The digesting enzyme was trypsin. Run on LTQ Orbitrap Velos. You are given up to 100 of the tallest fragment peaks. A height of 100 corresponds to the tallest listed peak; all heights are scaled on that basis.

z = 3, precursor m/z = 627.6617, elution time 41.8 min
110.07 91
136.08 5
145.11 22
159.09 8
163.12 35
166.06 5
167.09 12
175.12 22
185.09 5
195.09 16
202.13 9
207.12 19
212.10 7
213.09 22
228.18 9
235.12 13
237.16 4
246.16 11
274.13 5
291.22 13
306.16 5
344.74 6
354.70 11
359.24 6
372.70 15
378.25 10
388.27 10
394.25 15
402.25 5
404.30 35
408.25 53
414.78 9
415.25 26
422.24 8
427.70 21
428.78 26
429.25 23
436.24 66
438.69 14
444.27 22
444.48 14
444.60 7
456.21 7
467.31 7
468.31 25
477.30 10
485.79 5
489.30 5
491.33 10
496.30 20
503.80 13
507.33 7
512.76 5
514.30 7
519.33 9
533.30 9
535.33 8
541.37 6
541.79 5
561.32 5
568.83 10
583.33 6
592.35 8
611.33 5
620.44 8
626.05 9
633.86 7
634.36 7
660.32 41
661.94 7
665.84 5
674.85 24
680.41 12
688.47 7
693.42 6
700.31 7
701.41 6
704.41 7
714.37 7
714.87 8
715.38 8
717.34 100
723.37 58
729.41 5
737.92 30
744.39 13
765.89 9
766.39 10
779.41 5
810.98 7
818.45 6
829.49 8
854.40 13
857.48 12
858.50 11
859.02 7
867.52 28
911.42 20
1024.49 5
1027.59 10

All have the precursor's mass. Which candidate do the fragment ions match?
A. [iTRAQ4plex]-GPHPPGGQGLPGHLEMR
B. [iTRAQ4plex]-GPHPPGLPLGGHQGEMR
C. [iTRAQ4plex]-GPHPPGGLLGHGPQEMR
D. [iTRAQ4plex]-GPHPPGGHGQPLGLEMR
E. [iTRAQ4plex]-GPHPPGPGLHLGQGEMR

The answer is C.

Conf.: near certain
Identified fragments: immonium H (110.07) | tag ion (145.11) | GH-CO internal (167.09) | y1 (175.12) | GH internal (195.09) | b1 (202.13) | PH-CO internal (207.12) | PGG internal (212.10) | PH internal (235.12) | y2 (306.16) | b7^2 (372.70) | a3 (408.25) | PPGGL internal (422.24) | y7^2 (427.70) | b8^2 (429.25) | b3 (436.24) | y8^2 (456.21) | b9^2 (485.79) | y9^2 (512.76) | b10^2 (514.30) | b4 (533.30) | PPGGLL internal (535.33) | b12^2 (611.33) | y5 (660.32) | y13-H2O^2 (665.84) | y13^2 (674.85) | y6-NH3 (700.31) | y14-H2O^2 (714.37) | y14-H2O^2 iso1 (714.87) | b14-NH3^2 (715.38) | y6 (717.34) | y14^2 (723.37) | b7 (744.39) | b15-H2O^2 (779.41) | a8 (829.49) | y7 (854.40) | b8 (857.48) | y8 (911.42) | b10 (1027.59)